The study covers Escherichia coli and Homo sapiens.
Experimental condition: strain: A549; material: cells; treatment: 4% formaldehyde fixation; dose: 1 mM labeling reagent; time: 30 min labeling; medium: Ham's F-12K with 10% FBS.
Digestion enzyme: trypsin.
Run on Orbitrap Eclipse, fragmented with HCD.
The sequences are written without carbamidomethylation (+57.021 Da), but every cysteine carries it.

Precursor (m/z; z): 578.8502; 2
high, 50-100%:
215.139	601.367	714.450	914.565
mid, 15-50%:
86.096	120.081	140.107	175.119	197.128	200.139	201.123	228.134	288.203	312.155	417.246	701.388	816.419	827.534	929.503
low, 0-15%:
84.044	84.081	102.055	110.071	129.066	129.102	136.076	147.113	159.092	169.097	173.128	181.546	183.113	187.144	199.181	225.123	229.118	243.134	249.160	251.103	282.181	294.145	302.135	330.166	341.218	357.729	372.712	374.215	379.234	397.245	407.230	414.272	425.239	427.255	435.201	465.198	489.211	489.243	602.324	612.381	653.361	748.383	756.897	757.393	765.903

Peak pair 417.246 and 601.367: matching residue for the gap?
Gap 184.121: lysine (K) with propionylation, residue mass 184.121.

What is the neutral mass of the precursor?
1155.686 Da, where the mass equals 2 times (m/z − 1.00728).

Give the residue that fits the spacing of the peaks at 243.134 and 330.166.
They sit 87.032 apart, and that matches serine (S) (residue mass 87.032).

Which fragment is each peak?
y1 = 175.12 | y2 = 288.20 | y3 = 417.25 | y4 = 601.37 | y5 = 714.45 | y5²⁺ = 357.73 | y6 = 827.53 | y6²⁺ = 414.27 | y7 = 914.57 | b2 = 243.13 | b3 = 330.17 | b2-H2O = 225.12 | b3-H2O = 312.16 | b4-H2O = 425.24 | a1 = 102.06 | a2 = 215.14 | int. IS-CO = 173.13 | int. IS-H2O = 183.11 | int. IS = 201.12 | int. LK(+56.03)E = 427.26 | imm. E-H2O = 84.04 | imm. L/I = 86.10

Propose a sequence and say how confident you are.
{"EISLLK(+56.03)ELR": "90%"}

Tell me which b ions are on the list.
b2 and b3.

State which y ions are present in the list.
y1, y2, y3, y4, y5, y6 and y7.